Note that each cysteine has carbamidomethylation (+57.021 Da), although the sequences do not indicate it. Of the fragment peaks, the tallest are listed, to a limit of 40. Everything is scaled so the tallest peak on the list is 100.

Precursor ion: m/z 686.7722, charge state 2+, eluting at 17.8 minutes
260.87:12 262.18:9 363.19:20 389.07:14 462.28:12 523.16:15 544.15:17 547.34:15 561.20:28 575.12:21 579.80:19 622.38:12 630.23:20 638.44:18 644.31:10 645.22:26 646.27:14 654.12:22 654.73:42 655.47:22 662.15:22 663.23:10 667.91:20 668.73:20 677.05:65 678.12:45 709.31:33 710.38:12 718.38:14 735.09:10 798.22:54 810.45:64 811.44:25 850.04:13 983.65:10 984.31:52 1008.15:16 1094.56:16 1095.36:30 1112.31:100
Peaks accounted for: 1112.31 y8; 798.22 y6; 984.31 y7; 1095.36 y8-NH3; 575.12 b4; 630.23 y9++; 638.44 y5; 523.16 y4; 547.34 a4; 389.07 b3; 260.87 b2; 735.09 b5
Leading candidate: LM[+15.9949]QWCDDCTK - 99%
Elemental formula: C55H85N15O20S3; Precursor error: +3.0 ppm; Cleavages seen: 6 of 9; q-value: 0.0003; From protein: Pyruvate, phosphate dikinase (Amuc_1974, B2UNS1); Protein's organism: Akkermansia muciniphila; Precursor neutral mass: 1371.530 Da; Order not fixed by the main ion series: D7-K10

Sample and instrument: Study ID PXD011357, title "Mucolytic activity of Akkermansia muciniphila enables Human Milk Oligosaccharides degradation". The biological material was derived from Akkermansia muciniphila ATCC BAA-835. Recorded for this sample: strain: Muc T (ATCC BAA-835); material: cells; genotype: wild type; medium: basal medium with 0.5% purified mucin; time: 15 h. Digestion enzyme: trypsin. Tandem mass spectra were obtained on LTQ Orbitrap by means of CID fragmentation. Fragment m/z values are accurate only to about 0.5.